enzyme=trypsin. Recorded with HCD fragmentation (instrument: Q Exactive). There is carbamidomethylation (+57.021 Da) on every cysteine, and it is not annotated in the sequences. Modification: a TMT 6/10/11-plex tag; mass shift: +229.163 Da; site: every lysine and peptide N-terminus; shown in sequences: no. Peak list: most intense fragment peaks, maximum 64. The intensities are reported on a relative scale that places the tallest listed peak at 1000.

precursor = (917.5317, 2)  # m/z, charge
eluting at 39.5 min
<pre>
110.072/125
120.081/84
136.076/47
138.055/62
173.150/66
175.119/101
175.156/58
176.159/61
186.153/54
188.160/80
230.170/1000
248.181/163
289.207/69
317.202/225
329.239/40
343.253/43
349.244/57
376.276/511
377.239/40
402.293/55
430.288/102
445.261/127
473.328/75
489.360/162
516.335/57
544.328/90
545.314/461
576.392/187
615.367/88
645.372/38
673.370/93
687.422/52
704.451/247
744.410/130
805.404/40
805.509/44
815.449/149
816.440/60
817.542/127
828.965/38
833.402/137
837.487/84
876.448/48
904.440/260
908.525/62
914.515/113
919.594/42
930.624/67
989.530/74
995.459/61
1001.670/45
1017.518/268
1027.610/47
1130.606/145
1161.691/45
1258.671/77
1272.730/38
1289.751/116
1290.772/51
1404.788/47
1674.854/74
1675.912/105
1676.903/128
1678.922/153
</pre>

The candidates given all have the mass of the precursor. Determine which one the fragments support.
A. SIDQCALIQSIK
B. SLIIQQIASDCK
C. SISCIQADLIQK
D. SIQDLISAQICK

The answer is A, SIDQCALIQSIK.

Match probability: 99%
Peaks accounted for: 230.17 -> whole tag, 289.21 -> a1, 317.20 -> b1, 376.28 -> y1, 402.29 -> a2, 430.29 -> b2, 489.36 -> y2, 545.31 -> b3, 576.39 -> y3, 645.37 -> y9 2+, 673.37 -> b4, 687.42 -> y4-NH3, 704.45 -> y4, 805.40 -> a5, 817.54 -> y5, 833.40 -> b5, 876.45 -> a6, 904.44 -> b6, 908.53 -> precursor-H2O 2+, 930.62 -> y6, 989.53 -> a7, 1001.67 -> y7, 1017.52 -> b7, 1130.61 -> b8, 1161.69 -> y8, 1258.67 -> b9, 1272.73 -> y9-NH3, 1289.75 -> y9, 1404.79 -> y10